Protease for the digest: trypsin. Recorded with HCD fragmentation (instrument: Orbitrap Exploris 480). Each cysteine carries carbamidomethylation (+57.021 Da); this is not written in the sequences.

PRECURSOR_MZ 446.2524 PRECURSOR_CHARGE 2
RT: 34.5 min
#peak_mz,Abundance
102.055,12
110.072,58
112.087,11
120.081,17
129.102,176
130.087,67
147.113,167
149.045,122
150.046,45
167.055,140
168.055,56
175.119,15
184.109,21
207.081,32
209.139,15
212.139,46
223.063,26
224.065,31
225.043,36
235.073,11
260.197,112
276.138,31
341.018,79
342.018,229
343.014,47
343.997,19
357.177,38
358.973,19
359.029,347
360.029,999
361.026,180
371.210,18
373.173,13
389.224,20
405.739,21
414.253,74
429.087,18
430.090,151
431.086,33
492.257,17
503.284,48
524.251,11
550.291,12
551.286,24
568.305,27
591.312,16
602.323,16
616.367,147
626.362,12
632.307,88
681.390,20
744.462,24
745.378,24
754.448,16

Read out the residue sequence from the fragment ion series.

The precursor, m/z 446.2524 with charge state 2+, has neutral mass 890.490 Da.

y series from the C-terminal end, starting value H2O + H+ (19.018):
y1 147.113: +128.095 = K
y2 260.197: +113.084 = L/I
y4 503.284: +243.087 = possibly D + Q, or E + N, or G + W (order not shown)
y5 616.367: +113.083 = L/I
y6 744.462: +128.095 = K
From the last y ion up to MH+: 147.04 = M(+15.99)

We read the b series from the N-terminus, starting from a proton (1.007):
b2 276.138: +275.131 = possibly F + Q, or K + M(+15.99) (order not shown)
b3 389.224: +113.086 = L/I
b5 632.307: +243.083 = possibly D + Q, or E + N, or G + W (order not shown)
The last b ion falls 241.18 short of MH+ minus water, which corresponds to possibly K + L/I (order not shown)

So far the sequence reads M[+15.9949]KL[243.083]LK, with masses in place of the unread parts. Any L could be I.

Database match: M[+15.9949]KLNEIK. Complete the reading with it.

Gap 243.083 -> NE (243.086)
Calculated mass 890.490 Da; observed 890.490 Da.

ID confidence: 0.99
Assignments:
102.055,imm. E
129.102,y1-18
130.087,y1-17
147.113,y1
212.139,b2-64
260.197,y2
276.138,b2
371.210,b3-18
389.224,b3
414.253,precursor-64^2
503.284,y4
568.305,b5-64
616.367,y5
632.307,b5
681.390,b6-64
744.462,y6